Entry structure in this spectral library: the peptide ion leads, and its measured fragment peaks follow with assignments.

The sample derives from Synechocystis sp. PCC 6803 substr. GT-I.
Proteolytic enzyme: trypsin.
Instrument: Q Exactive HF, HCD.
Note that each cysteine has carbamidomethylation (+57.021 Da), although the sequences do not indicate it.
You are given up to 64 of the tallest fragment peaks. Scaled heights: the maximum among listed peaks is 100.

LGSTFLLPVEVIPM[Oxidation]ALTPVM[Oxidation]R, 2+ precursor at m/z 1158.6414
[175.119] 5.0 "y1", [199.180] 5.0, [209.600] 10.5, [227.175] 6.4, [261.159] 5.3, [318.145] 4.4, [326.171] 5.4 "internal PVE", [356.218] 4.4
[362.207] 7.5 "internal TFL", [374.243] 5.3 "internal FLL", [393.177] 4.1 "internal GSTF", [425.239] 9.2 "internal PVEV", [431.229] 4.3, [454.275] 5.5 "y4-CH4SO", [457.281] 4.2, [460.253] 8.1
[461.238] 5.0, [470.240] 6.2, [475.292] 4.6 "internal TFLL", [478.267] 5.4 "a5", [488.251] 11.9 "b5-H2O", [506.261] 13.1 "b5", [518.275] 11.2 "y4", [538.325] 6.6 "internal PVEVI"
[556.312] 8.5, [573.340] 4.5, [574.323] 13.1, [583.323] 15.4, [589.298] 5.7, [591.352] 10.3 "a6", [601.335] 22.6 "b6-H2O", [619.346] 27.0 "b6"
[687.407] 6.8, [688.360] 7.1, [696.409] 9.9, [704.434] 9.6 "a7", [714.418] 9.2 "b7-H2O", [732.428] 11.5 "b7", [762.323] 4.2, [859.457] 4.5
[919.535] 4.9, [983.533] 23.1 "y9-CH4SO", [1042.555] 10.3, [1047.533] 39.1 "y9", [1096.610] 5.1, [1099.573] 21.2, [1152.720] 6.8, [1153.047] 13.3
[1153.380] 9.7, [1153.711] 12.1, [1160.619] 8.8 "y10", [1170.613] 12.0, [1192.617] 4.2, [1195.687] 5.1 "y11-CH4SO", [1259.683] 5.3 "y11", [1298.683] 4.6
[1310.697] 6.0, [1324.736] 5.5 "y12-CH4SO", [1388.737] 5.1 "y12", [1456.853] 30.8, [1520.852] 100.0 "y14-CH4SO", [1584.850] 93.8, [1633.931] 12.1 "y15-CH4SO", [1697.927] 12.1
Probability correct: 99%

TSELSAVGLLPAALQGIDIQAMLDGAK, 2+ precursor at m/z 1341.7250
[275.171] 2.7 "y3", [330.166] 2.5 "internal SEL", [390.198] 2.9 "y4", [410.240] 2.9, [431.214] 3.0 "b4", [440.178] 3.6, [458.188] 4.1, [470.224] 3.1
[503.283] 2.9 "y5", [523.323] 2.9, [553.262] 4.2, [557.257] 2.1, [569.294] 2.4, [571.271] 7.7 "b6-H2O", [587.302] 2.8, [589.283] 5.5 "b6"
[634.320] 3.4 "y6", [651.383] 2.8, [652.331] 2.3, [670.338] 5.9 "b7-H2O", [688.351] 6.1 "b7", [705.361] 4.1 "y7", [709.348] 3.2, [727.362] 8.9 "b8-H2O"
[741.376] 2.7, [745.373] 9.1 "b8", [756.414] 2.4, [759.390] 2.3, [766.407] 2.6, [822.434] 3.5, [830.465] 2.3 "a9", [833.418] 5.9 "y8"
[840.447] 12.6 "b9-H2O", [856.457] 3.4 "y17++", [858.456] 14.8 "b9", [879.493] 3.1, [946.503] 8.4 "y9", [953.532] 7.9 "b10-H2O", [971.538] 6.8 "b10", [1007.554] 2.2
[1061.530] 8.2 "y10", [1078.590] 2.1, [1231.635] 13.6 "y12", [1303.810] 2.3, [1334.414] 2.2, [1337.623] 4.8, [1337.832] 7.0, [1338.040] 6.4
[1338.246] 2.4, [1338.446] 2.2, [1338.641] 5.2, [1359.694] 5.8 "y13", [1437.739] 8.3, [1472.778] 7.9 "y14", [1543.815] 6.7 "y15", [1614.854] 2.3 "y16"
[1693.889] 3.5 "y17-H2O", [1694.894] 4.4 "y17-H2O isotope", [1711.907] 100.0 "y17", [1824.992] 20.0 "y18", [1938.087] 3.3 "y19", [1939.061] 2.5, [1995.097] 17.6 "y20", [2094.162] 3.9 "y21"
Probability correct: 99%

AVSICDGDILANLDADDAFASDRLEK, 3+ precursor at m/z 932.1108
[201.124] 15.6 "internal SI", [240.134] 68.3 "b3-H2O", [258.145] 80.7 "b3", [276.065] 21.9 "internal CD", [304.161] 27.0, [318.145] 16.2, [325.223] 15.1, [336.155] 14.7
[343.143] 24.8 "internal SIC-H2O", [353.218] 32.2 "b4-H2O", [361.153] 12.5 "internal SIC", [371.138] 46.9, [448.114] 52.1 "internal CDGD", [500.181] 29.5, [533.201] 13.8, [545.339] 19.5 "y4"
[561.197] 29.0, [569.202] 35.9, [587.212] 24.3, [646.284] 11.2 "b6", [674.280] 19.0, [682.287] 45.0, [682.370] 16.8, [700.294] 13.3
[746.896] 13.2, [747.399] 27.9 "y6", [799.366] 25.2, [804.430] 17.7, [818.434] 26.5 "y7", [836.454] 23.4, [840.398] 27.9 "y15++", [875.916] 67.2 "y16++"
[918.454] 13.9, [922.953] 12.9, [951.477] 49.2, [965.505] 23.6 "y8", [975.475] 30.1, [976.478] 48.3, [989.000] 42.9 "y18++", [1036.543] 42.0 "y9"
[1046.511] 31.7 "y19++", [1047.514] 46.7, [1064.563] 66.9, [1075.024] 52.1 "y20++", [1132.537] 59.1 "y21++", [1151.568] 26.2 "y10", [1160.599] 23.8, [1163.629] 53.5
[1204.042] 25.2 "y22-NH3++", [1212.552] 100.0 "y22++", [1266.600] 23.7 "y11", [1269.096] 16.7 "y23++", [1276.710] 13.9, [1291.638] 19.3, [1292.636] 29.5, [1312.615] 32.3 "y24++"
[1313.111] 61.2 "y24++ isotope", [1337.636] 39.6 "y12", [1363.734] 21.4, [1452.659] 51.9 "y13", [1565.743] 22.4 "y14", [1679.786] 37.8 "y15", [1750.825] 47.8 "y16", [1863.912] 23.0 "y17"
Probability correct: 99%

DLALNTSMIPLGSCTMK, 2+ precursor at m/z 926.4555
[136.076] 2.4, [147.113] 2.0 "y1", [157.133] 3.2 "internal LA-CO", [169.133] 1.7, [175.119] 1.7, [185.129] 3.2 "internal LA", [185.165] 1.7, [201.124] 12.3 "a2"
[211.330] 3.0, [216.098] 4.9 "internal NT", [228.134] 2.8 "internal LN", [229.118] 29.6 "b2", [268.166] 2.9 "internal PLG", [288.203] 2.1, [299.172] 3.3 "internal ALN", [300.155] 44.7 "b3"
[329.182] 2.2 "internal LNT", [375.166] 4.2, [403.162] 3.3, [413.239] 6.3 "b4", [416.160] 3.2, [527.282] 2.3 "b5", [529.245] 2.1, [530.229] 2.1
[539.232] 4.5 "y4", [547.255] 1.7, [550.230] 1.7, [588.296] 2.1, [611.306] 1.9 "b6-NH3", [616.276] 2.5 "internal PLGSCT", [626.263] 3.9 "y5", [628.330] 4.4 "b6"
[679.340] 2.3, [680.331] 1.9, [683.286] 11.1 "y6", [697.353] 2.7 "b7-H2O", [698.342] 1.7 "b7-NH3", [715.360] 1.9 "b7", [747.316] 2.3, [765.330] 1.7
[784.435] 2.1, [796.370] 2.5 "y7", [810.383] 1.7, [811.364] 3.7, [828.393] 4.9 "b8-H2O", [829.382] 6.1 "b8-NH3", [846.402] 2.6 "b8", [875.412] 4.9 "y8-H2O"
[893.422] 100.0 "y8", [942.468] 1.9 "b9-NH3", [1006.506] 20.8 "y9", [1016.500] 4.3, [1017.507] 5.6, [1088.541] 2.8, [1137.547] 9.8 "y10", [1224.579] 14.9 "y11"
[1283.656] 2.3, [1284.662] 4.1, [1307.621] 1.8 "y12-H2O", [1325.627] 11.3 "y12", [1421.662] 3.2 "y13-H2O", [1422.656] 4.6 "y13-H2O isotope", [1439.670] 16.0 "y13", [1552.748] 2.7 "y14"
Probability correct: 99%